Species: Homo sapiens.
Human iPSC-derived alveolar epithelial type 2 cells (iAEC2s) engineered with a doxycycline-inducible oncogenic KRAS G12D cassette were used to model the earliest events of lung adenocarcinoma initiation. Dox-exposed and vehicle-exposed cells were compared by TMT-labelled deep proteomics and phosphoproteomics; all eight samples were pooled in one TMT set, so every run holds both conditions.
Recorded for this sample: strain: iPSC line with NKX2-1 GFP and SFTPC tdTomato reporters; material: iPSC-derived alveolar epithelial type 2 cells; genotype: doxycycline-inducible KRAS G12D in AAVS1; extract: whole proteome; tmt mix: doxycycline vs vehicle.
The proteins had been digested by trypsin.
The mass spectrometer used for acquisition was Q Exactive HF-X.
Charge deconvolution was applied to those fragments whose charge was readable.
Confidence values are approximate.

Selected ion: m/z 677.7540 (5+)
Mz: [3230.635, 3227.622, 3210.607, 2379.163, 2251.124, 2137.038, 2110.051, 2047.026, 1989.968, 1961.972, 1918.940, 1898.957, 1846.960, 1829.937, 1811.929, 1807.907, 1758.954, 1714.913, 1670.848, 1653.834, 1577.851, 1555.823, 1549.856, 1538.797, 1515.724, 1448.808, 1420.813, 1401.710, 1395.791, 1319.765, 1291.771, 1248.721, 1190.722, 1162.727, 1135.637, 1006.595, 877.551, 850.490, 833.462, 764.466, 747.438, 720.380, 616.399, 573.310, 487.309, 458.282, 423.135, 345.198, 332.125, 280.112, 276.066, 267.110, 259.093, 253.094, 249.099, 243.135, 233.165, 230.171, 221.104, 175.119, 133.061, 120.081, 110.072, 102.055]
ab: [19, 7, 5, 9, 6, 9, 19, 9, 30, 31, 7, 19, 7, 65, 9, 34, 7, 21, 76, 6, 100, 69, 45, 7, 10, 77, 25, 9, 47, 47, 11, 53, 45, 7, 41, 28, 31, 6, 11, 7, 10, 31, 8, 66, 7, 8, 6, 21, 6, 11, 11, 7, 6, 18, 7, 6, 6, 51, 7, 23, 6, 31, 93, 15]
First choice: [+229.1629]-DIDFLK[+229.1629]EEEHDC[+57.0215]FLEEIMTK[+229.1629]R
Est. probability: 99%
Mods: a TMT 6/10/11-plex tag on the N-terminus, a TMT 6/10/11-plex tag on K6, carbamidomethylation on C12 and a TMT 6/10/11-plex tag on K20; Elemental formula: C141[13C]12H241N32[15N]3O46S2; Precursor mass error: -0.4 ppm; Bonds covered: 18 of 20; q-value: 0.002; From protein: Inosine-5'-monophosphate dehydrogenase 2 (IMPDH2, P12268); Species: Homo sapiens; Neutral mass: 3383.734 Da; Residues the ladder does not order: M18-K20
Labelled peaks: 1577.851 (b9), 110.072 (imm. H), 1448.808 (b8), 1670.848 (y11), 1555.823 (y10), 573.310 (b3), 1829.937 (b11), 1248.721 (y8), 230.171 (cleaved tag), 1319.765 (b7), 1395.791 (y9), 1549.856 (a9), 1190.722 (b6), 1135.637 (y7), 1807.907 (y12), 120.081 (imm. F), 877.551 (y5), 720.380 (b4), 1961.972 (a12), 1989.968 (b12), 1006.595 (y6), 1420.813 (a8), 175.119 (y1), 345.198 (b1), 1714.913 (b10), 253.094 (int. HD), 102.055 (imm. E), 1291.771 (a7), 833.462 (b5), 276.066 (int. DC[+57.0215]), 747.438 (y4-NH3), 1811.929 (b11-H2O), 2379.163 (b15), 2137.038 (b13), 616.399 (y3-NH3), 458.282 (b2), 764.466 (y4), 249.099 (int. EH-H2O), 1538.797 (y10-NH3), 1918.940 (y13-H2O), 267.110 (int. EH), 1162.727 (a6), 487.309 (int. K[+229.1629]E), 1653.834 (y11-NH3), 243.135 (int. LE), 423.135 (int. DC[+57.0215]F), 259.093 (int. EE)